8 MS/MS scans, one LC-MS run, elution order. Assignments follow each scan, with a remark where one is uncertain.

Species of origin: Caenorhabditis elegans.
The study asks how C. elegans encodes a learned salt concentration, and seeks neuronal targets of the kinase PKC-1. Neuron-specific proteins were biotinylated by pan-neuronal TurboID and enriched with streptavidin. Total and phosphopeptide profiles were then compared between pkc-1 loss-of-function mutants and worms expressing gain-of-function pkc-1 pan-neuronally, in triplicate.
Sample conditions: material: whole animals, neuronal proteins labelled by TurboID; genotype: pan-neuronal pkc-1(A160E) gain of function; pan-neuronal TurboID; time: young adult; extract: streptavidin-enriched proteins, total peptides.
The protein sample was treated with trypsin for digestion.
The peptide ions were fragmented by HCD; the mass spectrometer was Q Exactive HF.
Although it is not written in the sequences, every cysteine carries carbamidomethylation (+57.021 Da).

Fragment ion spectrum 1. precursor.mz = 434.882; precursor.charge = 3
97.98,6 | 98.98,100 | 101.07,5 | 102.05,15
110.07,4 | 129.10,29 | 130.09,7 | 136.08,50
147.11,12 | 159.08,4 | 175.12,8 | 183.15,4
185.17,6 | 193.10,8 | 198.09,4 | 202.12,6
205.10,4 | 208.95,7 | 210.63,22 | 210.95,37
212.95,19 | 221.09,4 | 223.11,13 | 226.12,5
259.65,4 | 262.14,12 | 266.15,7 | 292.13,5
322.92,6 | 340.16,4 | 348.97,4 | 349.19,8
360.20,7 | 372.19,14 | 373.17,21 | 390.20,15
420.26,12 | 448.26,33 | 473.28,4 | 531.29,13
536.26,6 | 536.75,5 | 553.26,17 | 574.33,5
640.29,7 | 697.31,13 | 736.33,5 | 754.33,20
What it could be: {"KGYVTGGSYQDK": "99%"}
Backbone bonds with an ion: 9 of 11; Measured neutral mass: 1301.624 Da; Residues the ladder does not order: K1-Y3
Ions assigned: 101.07 -> imm(Q); 129.10 -> y1-H2O; 130.09 -> y1-NH3; 136.08 -> imm(Y); 147.11 -> y1; 159.08 -> int TG; 193.10 -> int GY-CO; 221.09 -> int GY; 262.14 -> y2; 266.15 -> b5-H2O 2+; 292.13 -> int YQ; 340.16 -> y6-H2O 2+; 349.19 -> b3; 372.19 -> y3-H2O; 373.17 -> y3-NH3; 390.20 -> y3; 420.26 -> a4; 448.26 -> b4; 531.29 -> b5-H2O; 553.26 -> y4; 640.29 -> y5; 697.31 -> y6; 736.33 -> y7-H2O; 754.33 -> y7

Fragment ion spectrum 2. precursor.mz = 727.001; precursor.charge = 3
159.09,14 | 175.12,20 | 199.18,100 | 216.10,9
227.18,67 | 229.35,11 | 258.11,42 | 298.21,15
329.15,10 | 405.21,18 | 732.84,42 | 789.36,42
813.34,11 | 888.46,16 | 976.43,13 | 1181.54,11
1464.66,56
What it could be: {"LLAADACPADEQEKFDTER": "90%"}
Backbone bonds with an ion: 6 of 18; From protein: Papilin (mig-6, O76840); Position in protein: 499-517; Measured neutral mass: 2177.981 Da; Residues the ladder does not order: A4-C7, P8-D10, E11-D16, T17-E18
Ions assigned: 175.12 -> y1; 199.18 -> a2; 227.18 -> b2; 258.11 -> int EQ; 298.21 -> b3; 329.15 -> int AADA; 405.21 -> y3; 732.84 -> y12 2+; 1181.54 -> y9; 1464.66 -> y12

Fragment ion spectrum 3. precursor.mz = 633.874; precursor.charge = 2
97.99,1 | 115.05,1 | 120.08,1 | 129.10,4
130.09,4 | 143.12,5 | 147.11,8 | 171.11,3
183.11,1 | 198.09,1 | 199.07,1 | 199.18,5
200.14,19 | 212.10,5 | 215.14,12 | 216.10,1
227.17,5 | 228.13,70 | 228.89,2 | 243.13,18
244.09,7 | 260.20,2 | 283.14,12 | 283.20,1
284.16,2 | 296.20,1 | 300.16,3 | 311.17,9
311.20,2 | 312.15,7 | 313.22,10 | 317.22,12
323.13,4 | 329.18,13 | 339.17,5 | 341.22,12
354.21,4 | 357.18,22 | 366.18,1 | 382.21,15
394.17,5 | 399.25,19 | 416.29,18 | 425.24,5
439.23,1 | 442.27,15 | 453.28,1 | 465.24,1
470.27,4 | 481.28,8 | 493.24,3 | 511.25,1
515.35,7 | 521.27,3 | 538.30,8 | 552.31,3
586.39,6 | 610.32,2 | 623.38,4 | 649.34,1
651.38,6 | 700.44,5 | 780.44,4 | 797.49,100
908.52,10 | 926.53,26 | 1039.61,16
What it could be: {"GGILEPNAVVGIK": "99%"}
Backbone bonds with an ion: 11 of 12; From protein: Acetyl-CoA carboxylase (pod-2, H2L0M0); Position in protein: 1979-1991; Measured neutral mass: 1265.733 Da; Residues the ladder does not order: none
Ions assigned: 115.05 -> b2; 129.10 -> y1-H2O; 130.09 -> y1-NH3; 143.12 -> int GI-CO; 147.11 -> y1; 171.11 -> int GI; 199.18 -> int IL-CO; 200.14 -> a3; 212.10 -> int PN; 215.14 -> int LE-CO; 227.17 -> int IL; 228.13 -> b3; 243.13 -> int LE; 260.20 -> y2; 283.14 -> int PNA; 313.22 -> a4; 317.22 -> y3; 341.22 -> b4; 382.21 -> int PNAV; 399.25 -> y8 2+; 416.29 -> y4; 442.27 -> a5; 470.27 -> b5; 481.28 -> int PNAVV; 515.35 -> y5; 538.30 -> int PNAVVG; 586.39 -> y6; 700.44 -> y7; 797.49 -> y8; 908.52 -> y9-H2O; 926.53 -> y9; 1039.61 -> y10

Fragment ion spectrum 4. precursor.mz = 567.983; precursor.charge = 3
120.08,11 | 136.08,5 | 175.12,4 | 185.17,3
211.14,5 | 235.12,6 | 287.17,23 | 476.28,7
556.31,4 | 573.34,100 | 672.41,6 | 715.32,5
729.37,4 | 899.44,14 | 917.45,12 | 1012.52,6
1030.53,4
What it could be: {"LAPHYFSTIVPLTSR": "90%"}
Backbone bonds with an ion: 6 of 14; From protein: Guanylate kinase-like domain-containing protein (magu-3, P91182); Position in protein: 306-320; Measured neutral mass: 1700.927 Da; Residues the ladder does not order: L1-F6, S7-T8, L12-S14
Ions assigned: 120.08 -> imm(F); 136.08 -> imm(Y); 175.12 -> y1; 211.14 -> int PL; 235.12 -> int PH; 287.17 -> y5 2+; 476.28 -> y4; 556.31 -> y5-NH3; 573.34 -> y5; 672.41 -> y6; 729.37 -> b6; 899.44 -> b8-H2O; 917.45 -> b8; 1012.52 -> b9-H2O; 1030.53 -> b9

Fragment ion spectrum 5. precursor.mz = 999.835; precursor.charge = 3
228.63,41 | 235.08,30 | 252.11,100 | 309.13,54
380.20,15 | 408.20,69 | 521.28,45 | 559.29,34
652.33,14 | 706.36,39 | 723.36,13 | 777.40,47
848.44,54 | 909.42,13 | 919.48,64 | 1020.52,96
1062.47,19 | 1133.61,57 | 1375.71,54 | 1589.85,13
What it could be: {"NHGVIMADANKEQTLNQLTAAAFGAAGQR": "99%"}
Backbone bonds with an ion: 16 of 28; From protein: Probable methylmalonate-semialdehyde/malonate-semialdehyde dehydrogenase [acylating], mitochondrial (alh-8, P52713); Position in protein: 278-306; Measured neutral mass: 2996.483 Da; Residues the ladder does not order: N1-H2, D8-A9, N10-Q13, T14-L15, N16-Q17, G24-R29
Ions assigned: 235.08 -> b2-NH3; 252.11 -> b2; 309.13 -> b3; 380.20 -> a4; 408.20 -> b4; 521.28 -> b5; 559.29 -> y6; 652.33 -> b6; 706.36 -> y7; 723.36 -> b7; 777.40 -> y8; 848.44 -> y9; 909.42 -> b9; 919.48 -> y10; 1020.52 -> y11; 1133.61 -> y12; 1375.71 -> y14; 1589.85 -> y16

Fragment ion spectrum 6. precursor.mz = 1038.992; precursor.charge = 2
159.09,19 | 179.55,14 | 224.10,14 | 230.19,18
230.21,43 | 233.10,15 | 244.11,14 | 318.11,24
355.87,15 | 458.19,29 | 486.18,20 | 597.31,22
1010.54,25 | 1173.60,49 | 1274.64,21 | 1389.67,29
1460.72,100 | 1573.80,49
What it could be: {"EMGWIADTYAQTIGHLDR": "90%"}
Backbone bonds with an ion: 8 of 17; From protein: Glutamate dehydrogenase (gdh-1, Q23621); Position in protein: 210-227; Measured neutral mass: 2075.969 Da; Residues the ladder does not order: E1-G3, A10-I13, G14-R18
Ions assigned: 159.09 -> imm(W); 233.10 -> a2; 244.11 -> int GW; 318.11 -> b3; 486.18 -> b4-H2O; 597.31 -> y5; 1010.54 -> y9; 1173.60 -> y10; 1274.64 -> y11; 1389.67 -> y12; 1460.72 -> y13; 1573.80 -> y14

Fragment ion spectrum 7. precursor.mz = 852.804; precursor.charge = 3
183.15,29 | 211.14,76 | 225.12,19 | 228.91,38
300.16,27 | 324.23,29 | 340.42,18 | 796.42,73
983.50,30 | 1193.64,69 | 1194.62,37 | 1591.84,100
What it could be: {"EIGITQPIIPGIMPIMGYESIKR": "60%"}
Measured neutral mass: 2555.390 Da
Ions assigned: 183.15 -> int PI-CO; 211.14 -> int PI; 225.12 -> b2-H2O; 300.16 -> b3; 324.23 -> int PII; 796.42 -> y14 2+; 983.50 -> y8; 1193.64 -> y10; 1591.84 -> y14

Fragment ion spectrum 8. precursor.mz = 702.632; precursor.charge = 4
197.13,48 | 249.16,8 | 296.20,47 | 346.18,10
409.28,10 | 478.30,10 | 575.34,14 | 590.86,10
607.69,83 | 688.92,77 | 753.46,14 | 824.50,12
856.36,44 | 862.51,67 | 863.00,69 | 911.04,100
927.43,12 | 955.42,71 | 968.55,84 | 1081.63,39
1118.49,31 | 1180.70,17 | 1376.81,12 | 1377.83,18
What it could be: {"GFHGINDDVYLSLPVVLGSAGLTHVVK": "90%"}
Backbone bonds with an ion: 9 of 26; From protein: L-lactate dehydrogenase (ldh-1, Q27888); Position in protein: 280-306; Measured neutral mass: 2806.499 Da; Residues the ladder does not order: G1-D8, L11-L13, P14-V15, G18-S19, G21-K27
Ions assigned: 197.13 -> int PV; 296.20 -> int PVV; 409.28 -> int LPVV; 590.86 -> y12 2+; 688.92 -> y14 2+; 753.46 -> y7; 824.50 -> y8; 856.36 -> b8; 927.43 -> a9; 955.42 -> b9; 968.55 -> y10; 1081.63 -> y11; 1118.49 -> b10; 1180.70 -> y12; 1376.81 -> y14; 1377.83 -> y14 13C